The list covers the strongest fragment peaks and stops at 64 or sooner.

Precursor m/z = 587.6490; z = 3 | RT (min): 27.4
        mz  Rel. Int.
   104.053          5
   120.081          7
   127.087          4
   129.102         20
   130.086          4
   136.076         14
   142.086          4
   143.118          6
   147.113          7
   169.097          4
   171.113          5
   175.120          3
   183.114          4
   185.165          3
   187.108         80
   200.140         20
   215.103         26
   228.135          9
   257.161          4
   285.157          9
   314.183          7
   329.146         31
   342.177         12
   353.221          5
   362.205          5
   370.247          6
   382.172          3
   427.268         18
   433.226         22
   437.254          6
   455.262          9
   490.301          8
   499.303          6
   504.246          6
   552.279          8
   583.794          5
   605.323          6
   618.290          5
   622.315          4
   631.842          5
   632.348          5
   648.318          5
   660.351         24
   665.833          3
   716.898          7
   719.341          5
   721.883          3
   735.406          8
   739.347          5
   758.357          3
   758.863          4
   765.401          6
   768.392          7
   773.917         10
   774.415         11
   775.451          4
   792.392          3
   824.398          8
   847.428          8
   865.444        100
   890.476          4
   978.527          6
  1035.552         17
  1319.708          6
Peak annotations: {"147.113": "y1+ +K", "362.205": "y3+ +NT", "490.301": "y4+ +K", "605.323": "y5+ +D", "768.392": "y6+ +Y", "865.444": "y7+ +P", "433.226": "y7++", "978.527": "y8+ +I", "1035.552": "y9+ +G", "631.842": "y12++ +GGL", "1319.708": "y13+ +G", "660.351": "y13++", "716.898": "y14++ +L", "773.917": "y15++ +N", "215.103": "b2+ +DV", "329.146": "b3+ +N", "129.102": "y1-H2O+", "130.086": "y1-NH3+", "847.428": "y7-H2O+", "187.108": "a2+", "143.118": "int LG-CO", "171.113": "int LG", "200.140": "int NL-CO", "228.135": "int NL", "285.157": "int NLG", "342.177": "int NLGG", "504.246": "int PYDK", "618.290": "int PYDKN", "719.341": "int PYDKNT", "136.076": "imm(Y)", "632.348": "y12++ 13C", "774.415": "y15++ 13C"}
Candidate peptides:
1) DVNLGGGLGIPYDKNTK: 0.99
PTMs: none | Elemental formula: C77H125N21O26 | Calculated mass: 1759.9105 Da | Precursor mass error: +8.3 ppm | Explained intensity: 75% | Bond coverage: 12 of 16 | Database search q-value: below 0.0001 | From protein: Diaminopimelate decarboxylase (lysA, Q6LXZ3) | Residues: 246-262 | Protein's organism: Methanococcus maripaludis | Neutral mass: 1759.925 Da

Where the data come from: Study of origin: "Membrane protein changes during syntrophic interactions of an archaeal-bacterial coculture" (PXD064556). Species listed for the study: Nitratidesulfovibrio vulgaris str. Hildenborough and Methanococcus maripaludis S2. Experimental condition: treatment: monoculture; material: whole cells; medium: CCMA medium, anaerobic, 37 °C; time: stationary phase. Enzyme used for proteolysis: trypsin. MS/MS on Orbitrap Exploris 480, fragmentation by HCD.